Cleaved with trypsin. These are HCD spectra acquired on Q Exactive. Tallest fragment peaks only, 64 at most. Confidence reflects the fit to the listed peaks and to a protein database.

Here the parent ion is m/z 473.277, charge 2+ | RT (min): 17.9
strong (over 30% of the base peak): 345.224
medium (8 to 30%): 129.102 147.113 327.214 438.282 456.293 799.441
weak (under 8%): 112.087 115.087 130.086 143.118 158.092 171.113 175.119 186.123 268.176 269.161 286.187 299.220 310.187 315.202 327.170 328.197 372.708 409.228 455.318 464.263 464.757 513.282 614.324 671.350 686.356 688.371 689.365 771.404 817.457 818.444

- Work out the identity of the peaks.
  147.113 (y1 +K); 513.282 (b4); 614.324 (b5 +T); 671.350 (b6 +G); 799.441 (b7 +K); 129.102 (y1-H2O); 130.086 (y1-NH3); 315.202 (y3-NH3); 327.170 (b6-H2O++); 464.757 (p-NH3++); 112.087 (R-NH3 immonium)

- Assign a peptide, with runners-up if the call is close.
  1) LNRETGKK, 99%

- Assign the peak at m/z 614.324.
  m/z 614.324 corresponds to b5, i.e. the first 5 residues (LNRET), charge 1+.